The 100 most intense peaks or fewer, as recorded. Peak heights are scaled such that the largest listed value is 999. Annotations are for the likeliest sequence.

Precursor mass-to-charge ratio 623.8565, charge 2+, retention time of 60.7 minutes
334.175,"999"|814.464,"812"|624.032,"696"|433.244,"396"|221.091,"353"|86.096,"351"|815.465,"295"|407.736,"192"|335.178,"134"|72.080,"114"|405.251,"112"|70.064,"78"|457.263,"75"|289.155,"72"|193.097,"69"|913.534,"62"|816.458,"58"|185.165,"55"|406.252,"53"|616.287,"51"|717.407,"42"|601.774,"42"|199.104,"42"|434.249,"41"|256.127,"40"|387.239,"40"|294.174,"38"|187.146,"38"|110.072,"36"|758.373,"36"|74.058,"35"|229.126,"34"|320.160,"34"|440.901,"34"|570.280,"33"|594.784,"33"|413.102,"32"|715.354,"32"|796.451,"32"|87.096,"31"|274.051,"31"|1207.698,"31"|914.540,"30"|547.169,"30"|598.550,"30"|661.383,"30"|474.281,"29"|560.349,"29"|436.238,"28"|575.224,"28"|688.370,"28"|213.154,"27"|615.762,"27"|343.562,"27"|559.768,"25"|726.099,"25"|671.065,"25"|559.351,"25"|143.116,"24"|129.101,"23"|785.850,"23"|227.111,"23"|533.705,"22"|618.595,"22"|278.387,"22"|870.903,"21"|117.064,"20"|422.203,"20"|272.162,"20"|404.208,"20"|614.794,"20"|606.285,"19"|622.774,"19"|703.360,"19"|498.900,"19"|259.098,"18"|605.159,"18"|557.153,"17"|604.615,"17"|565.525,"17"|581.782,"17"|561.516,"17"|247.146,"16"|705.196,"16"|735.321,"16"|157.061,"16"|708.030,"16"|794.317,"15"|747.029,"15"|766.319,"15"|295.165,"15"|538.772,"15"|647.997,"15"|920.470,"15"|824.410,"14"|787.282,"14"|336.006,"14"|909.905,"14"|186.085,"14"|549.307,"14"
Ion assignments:
  334.175 b3
  814.464 y8
  433.244 b4
  221.091 b2
  86.096 imm. L/I
  815.465 y8 13C
  407.736 y8++
  335.178 b3 13C
  72.080 imm. V
  405.251 a4
  70.064 imm. P
  193.097 a2
  913.534 y9
  406.252 a4 13C
  717.407 y7
  434.249 b4 13C
  256.127 PGT internal
  796.451 y8-H2O
  914.540 y9 13C
  688.370 b7
  129.101 y1-H2O
Peptide: GYLVPGTPTLTK (confidence 90%)
PTMs: none | Calculated mass: 1245.6969 Da | Error: +1.2 ppm | Bonds covered: 5 of 11 | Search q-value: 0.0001 | Precursor neutral mass: 1245.698 Da | Order not fixed by the main ion series: G1-Y2, G6-T7, P8-K12

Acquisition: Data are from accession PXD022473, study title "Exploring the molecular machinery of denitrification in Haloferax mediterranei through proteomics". The sample is from Haloferax mediterranei ATCC 33500. Sample details: strain: R-4 (ATCC 33500); material: membrane fraction (detergent micelles); genotype: wild type; treatment: anaerobic with 50 mM nitrate (denitrifying); time: 6 days anaerobic incubation; medium: 20% salt water with 0.5% yeast extract; extract: Triton X-100 solubilised membrane proteins; method: reversed-phase peptide LC, positive ESI QTOF, Auto MS/MS. The digest was prepared with trypsin. Fragmentation technique: CID.